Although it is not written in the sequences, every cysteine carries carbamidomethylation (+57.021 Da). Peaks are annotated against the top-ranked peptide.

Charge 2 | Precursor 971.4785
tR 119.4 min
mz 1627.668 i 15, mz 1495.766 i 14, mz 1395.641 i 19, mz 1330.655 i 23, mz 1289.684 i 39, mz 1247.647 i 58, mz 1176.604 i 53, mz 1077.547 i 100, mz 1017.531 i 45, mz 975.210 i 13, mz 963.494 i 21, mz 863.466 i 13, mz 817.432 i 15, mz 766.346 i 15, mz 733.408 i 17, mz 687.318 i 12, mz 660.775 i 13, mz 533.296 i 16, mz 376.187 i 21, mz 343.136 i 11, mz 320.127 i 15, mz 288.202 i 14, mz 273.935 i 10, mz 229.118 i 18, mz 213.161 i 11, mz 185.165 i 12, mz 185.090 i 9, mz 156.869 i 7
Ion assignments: 533.30 [y5+] | 733.41 [y7+ +TV] | 963.49 [y9+ +TE] | 1077.55 [y10+ +N] | 1176.60 [y11+ +V] | 1247.65 [y12+ +A] | 229.12 [b2+ +ID] | 376.19 [b3+ +F] | 766.35 [b7+] | 320.13 [int. ATM[Oxidation]]
Likeliest peptide: IDFATM[Oxidation]AVNTETVTDAVK
Match probability: 90%
Mods: oxidation on M6
Calculated mass: 1940.9401 Da
Error: +1.2 ppm
Bond coverage: 8 of 17
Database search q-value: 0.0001
Protein: Protein translocase subunit SecA (secA, Q6MR29)
Organism: Bdellovibrio bacteriovorus
Stretches of unproven order: I1-D2, A4-M6, T10-E11, T12-V13, T14-K18

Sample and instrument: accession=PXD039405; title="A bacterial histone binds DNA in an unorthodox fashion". Experimental condition: organism: Bdellovibrio bacteriovorus; material: cells; extract: whole cell extract; method: Q Exactive, HCD, 120 min gradient. The protease used was trypsin. For these spectra the fragmentation method was HCD.